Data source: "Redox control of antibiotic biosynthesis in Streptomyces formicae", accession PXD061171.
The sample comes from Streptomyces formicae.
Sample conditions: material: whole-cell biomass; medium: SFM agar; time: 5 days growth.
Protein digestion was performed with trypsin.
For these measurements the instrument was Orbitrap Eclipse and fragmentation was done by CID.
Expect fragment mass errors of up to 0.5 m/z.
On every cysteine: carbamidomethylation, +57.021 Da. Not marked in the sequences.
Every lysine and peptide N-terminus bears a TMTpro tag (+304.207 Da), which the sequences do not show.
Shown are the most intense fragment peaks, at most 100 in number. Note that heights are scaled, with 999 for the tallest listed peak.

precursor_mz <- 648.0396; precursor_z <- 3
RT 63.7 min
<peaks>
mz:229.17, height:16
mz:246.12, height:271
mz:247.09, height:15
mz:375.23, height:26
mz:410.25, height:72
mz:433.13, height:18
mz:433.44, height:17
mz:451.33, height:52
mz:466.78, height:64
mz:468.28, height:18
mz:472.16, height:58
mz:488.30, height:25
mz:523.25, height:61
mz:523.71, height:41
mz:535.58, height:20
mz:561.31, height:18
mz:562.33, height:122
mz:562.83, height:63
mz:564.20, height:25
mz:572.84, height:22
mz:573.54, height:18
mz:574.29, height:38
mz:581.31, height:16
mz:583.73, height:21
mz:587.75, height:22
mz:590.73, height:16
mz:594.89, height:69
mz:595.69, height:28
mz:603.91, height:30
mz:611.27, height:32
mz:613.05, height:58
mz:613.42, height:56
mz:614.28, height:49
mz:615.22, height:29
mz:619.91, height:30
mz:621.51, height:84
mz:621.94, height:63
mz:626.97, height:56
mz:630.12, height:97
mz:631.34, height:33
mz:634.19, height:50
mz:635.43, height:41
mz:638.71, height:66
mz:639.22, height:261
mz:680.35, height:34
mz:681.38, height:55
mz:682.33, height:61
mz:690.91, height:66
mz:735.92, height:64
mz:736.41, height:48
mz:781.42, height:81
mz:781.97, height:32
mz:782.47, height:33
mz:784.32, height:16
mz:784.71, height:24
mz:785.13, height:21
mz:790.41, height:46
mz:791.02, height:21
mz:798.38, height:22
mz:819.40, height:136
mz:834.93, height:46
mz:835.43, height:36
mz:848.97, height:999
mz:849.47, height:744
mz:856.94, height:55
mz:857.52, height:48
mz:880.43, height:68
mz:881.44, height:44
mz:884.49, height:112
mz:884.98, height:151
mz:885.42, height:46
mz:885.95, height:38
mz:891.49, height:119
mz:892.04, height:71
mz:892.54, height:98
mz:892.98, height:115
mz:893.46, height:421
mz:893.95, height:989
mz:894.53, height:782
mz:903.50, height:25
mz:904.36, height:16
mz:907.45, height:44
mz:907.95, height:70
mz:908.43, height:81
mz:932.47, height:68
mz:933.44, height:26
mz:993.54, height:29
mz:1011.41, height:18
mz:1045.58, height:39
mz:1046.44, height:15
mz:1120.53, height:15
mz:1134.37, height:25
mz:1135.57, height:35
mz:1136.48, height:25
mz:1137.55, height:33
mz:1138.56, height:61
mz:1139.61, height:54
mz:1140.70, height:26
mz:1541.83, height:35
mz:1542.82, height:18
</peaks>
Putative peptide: GAEQELIVVARPEAR [near certain, 99%]
Formula: C78[13C]7H145N23[15N]2O26; Explained intensity: 27%; Source protein: Putative serine protease (KY5_1493, A0A291Q463); Organism: Streptomyces formicae; Observed mass: 1941.097 Da; Residues whose order the peaks leave open: A2-E3, V9-R11
Peak labels: {"y2": 246.12, "y3": 375.23, "y4": 472.16, "b3 or y10++": 562.33, "b8++": 572.84, "y5-NH3": 611.27, "y11++": 626.97, "y6-H2O": 681.38, "y12++": 690.91, "b11++": 735.92, "y7-NH3": 781.42, "y14++": 791.02, "y7": 798.38, "b5": 819.40, "b13++": 848.97, "b14++": 884.98, "b6": 932.47, "b6 M+1": 933.44, "b7": 1045.58, "b7 M+1": 1046.44}